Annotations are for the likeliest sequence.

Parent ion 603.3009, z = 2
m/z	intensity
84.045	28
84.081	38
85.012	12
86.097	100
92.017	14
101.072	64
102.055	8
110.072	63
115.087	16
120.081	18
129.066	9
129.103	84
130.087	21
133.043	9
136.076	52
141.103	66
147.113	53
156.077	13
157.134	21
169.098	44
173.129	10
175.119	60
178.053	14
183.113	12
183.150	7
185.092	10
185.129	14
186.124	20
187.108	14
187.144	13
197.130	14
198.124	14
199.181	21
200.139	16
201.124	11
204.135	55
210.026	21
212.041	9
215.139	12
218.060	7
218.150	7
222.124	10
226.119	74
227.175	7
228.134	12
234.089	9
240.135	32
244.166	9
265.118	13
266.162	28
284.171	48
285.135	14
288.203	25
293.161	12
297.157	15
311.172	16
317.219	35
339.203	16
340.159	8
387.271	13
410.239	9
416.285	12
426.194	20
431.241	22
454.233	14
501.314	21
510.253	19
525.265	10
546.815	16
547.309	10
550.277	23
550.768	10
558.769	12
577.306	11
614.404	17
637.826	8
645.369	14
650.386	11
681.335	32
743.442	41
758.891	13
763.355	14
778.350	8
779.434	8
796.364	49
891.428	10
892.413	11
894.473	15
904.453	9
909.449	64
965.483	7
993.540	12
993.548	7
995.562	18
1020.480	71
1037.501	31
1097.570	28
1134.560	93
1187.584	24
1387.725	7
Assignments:
* 147.113 = y1
* 284.171 = y2
* 431.241 = y3
* 681.335 = y5
* 796.364 = y6
* 909.449 = y7
* 1037.501 = y8
* 1134.560 = y9
* 169.098 = b2
* 297.157 = b3
* 410.239 = b4
* 525.265 = b5
* 129.103 = y1-18
* 130.087 = y1-17
* 266.162 = y2-18
* 778.350 = y6-18
* 891.428 = y7-18
* 892.413 = y7-17
* 1020.480 = y8-17
* 510.253 = y8-18^2
* 141.103 = a2
* 339.203 = PQL internal
* 454.233 = PQLD internal
* 84.045 = Imm-Q-17
* 84.081 = Imm-K-17
* 86.097 = Imm-L/I
* 101.072 = Imm-Q
* 110.072 = Imm-H
* 120.081 = Imm-F
* 136.076 = Imm-Y
ID: APQLDSYFHK
How sure: 0.99
Mass error: -0.4 ppm | Intensity explained: 51% | Backbone bonds with an ion: 8 of 9 | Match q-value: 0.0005 | From protein: Peptidase M20 dimerisation domain-containing protein (SMACR_06937, A0A8S8ZS56) | Location: 59-68 | Taxon: Sordaria macrospora | Measured neutral mass: 1204.587 Da | Peptide ends: one end was not made by the enzyme | Order not fixed by the main ion series: S6-Y7

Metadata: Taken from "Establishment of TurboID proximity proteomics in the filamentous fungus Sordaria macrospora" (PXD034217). The sample analysed here came from Sordaria macrospora. Recorded for this sample: material: mycelium; medium: Sordaria Westergaard's medium with 50 nM biotin and 40 mg/L arginine; time: 4 days growth; treatment: biotin boost 10 µM, 30 min; extract: biotin affinity purification (Strep-Tactin). The digestion used trypsin. The instrument used was Q Exactive HF. The software merged each recognised isotope cluster into one peak at charge 1.